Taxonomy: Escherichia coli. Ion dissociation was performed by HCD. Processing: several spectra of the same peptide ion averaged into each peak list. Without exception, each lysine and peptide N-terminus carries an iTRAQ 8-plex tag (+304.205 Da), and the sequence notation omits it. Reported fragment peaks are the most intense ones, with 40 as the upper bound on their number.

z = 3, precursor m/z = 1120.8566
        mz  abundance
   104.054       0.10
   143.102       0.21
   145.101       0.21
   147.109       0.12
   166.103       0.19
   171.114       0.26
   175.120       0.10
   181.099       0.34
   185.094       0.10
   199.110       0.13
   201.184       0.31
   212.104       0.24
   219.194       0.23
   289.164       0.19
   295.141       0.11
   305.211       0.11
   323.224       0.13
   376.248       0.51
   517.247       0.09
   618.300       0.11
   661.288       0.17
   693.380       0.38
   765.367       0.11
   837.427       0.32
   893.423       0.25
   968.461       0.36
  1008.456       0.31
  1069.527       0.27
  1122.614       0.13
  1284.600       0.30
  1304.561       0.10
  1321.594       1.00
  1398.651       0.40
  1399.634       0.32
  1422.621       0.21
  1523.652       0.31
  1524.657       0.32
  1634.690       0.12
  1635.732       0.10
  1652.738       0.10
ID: ATTDSGMTTNNPTLQTTPTDDQFTNNGGR (99%)
Mods: only the fixed ones; Calculated mass: 3359.5479 Da; Order not fixed by the main ion series: T2-D4, S5-G6, T9-N10, P12-Q15, P18-D20
Peak labels:
- 104.054: imm. M
- 171.114: internal PT-CO
- 175.120: y1
- 181.099: internal PT-H2O
- 199.110: internal PT
- 212.104: internal NP
- 289.164: y3
- 305.211: cleaved tag
- 376.248: b1
- 517.247: y5
- 618.300: y6
- 661.288: y12++
- 693.380: b4
- 765.367: y7
- 837.427: b6
- 893.423: y8
- 968.461: b7
- 1008.456: y9
- 1069.527: b8
- 1284.600: b10
- 1304.561: y12-NH3
- 1321.594: y12
- 1398.651: b11
- 1399.634: b11 iso1
- 1422.621: y13
- 1523.652: y14
- 1524.657: y14 iso1
- 1634.690: y15-NH3